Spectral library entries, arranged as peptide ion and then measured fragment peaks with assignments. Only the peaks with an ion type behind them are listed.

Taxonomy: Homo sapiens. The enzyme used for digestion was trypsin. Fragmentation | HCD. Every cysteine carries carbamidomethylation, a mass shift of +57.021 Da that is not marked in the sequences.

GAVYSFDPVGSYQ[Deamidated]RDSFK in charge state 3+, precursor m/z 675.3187
101.0718, 0.12 (a2);
120.0815, 0.49 (immonium F);
129.0661, 0.12 (b2);
129.1028, 0.25 (y1-H2O);
130.0869, 0.19 (y1-NH3);
136.0762, 0.71 (immonium Y);
147.1134, 0.31 (y1);
169.1341, 0.13 (int PV-CO);
197.1292, 0.09 (int PV);
200.1404, 0.06 (a3);
207.1135, 0.10 (int SF-CO);
223.1082, 0.14 (int YS-CO);
228.1351, 0.38 (b3);
235.1082, 0.06 (int SF);
235.1446, 0.18 (int VY-CO);
251.1035, 0.16 (int YS);
254.1510, 0.09 (int PVG);
263.1402, 0.07 (int VY);
350.1363, 0.08 (int SFD);
381.2145, 0.10 (y3);
513.1978, 0.09 (int YSFD);
642.8167, 1.00 (y11^2);
700.3284, 0.17 (y12^2);
773.8647, 0.19 (y13^2);
817.3811, 0.44 (y14^2);
889.9053, 0.07 (y15-H2O^2);
898.9134, 0.35 (y15^2);
1088.5081, 0.20 (y9);
1284.6221, 0.16 (y11)
Match probability: 0.99

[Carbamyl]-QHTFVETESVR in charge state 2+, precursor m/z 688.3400
175.1185, 0.22 (y1);
239.1144, 0.16 (int HT);
274.1862, 0.08 (y2);
292.1035, 0.12 (b2-NH3);
309.1300, 0.26 (b2);
361.2220, 0.12 (y3);
393.1517, 0.11 (b3-NH3);
410.1778, 0.16 (b3);
539.2341, 0.11 (b4-H2O);
540.2238, 0.11 (b4-NH3);
591.3114, 0.18 (y5);
593.7944, 0.56 (y10-H2O^2);
602.8008, 0.41 (y10^2);
679.3227, 0.18 (precursor-H2O^2);
679.8214, 0.50 (precursor-NH3^2);
720.3508, 0.38 (y6);
819.4210, 0.57 (y7);
966.4889, 0.89 (y8);
1049.5176, 0.08 (y9-H2O);
1067.5355, 1.00 (y9);
1204.5853, 0.10 (y10)
Match probability: 0.90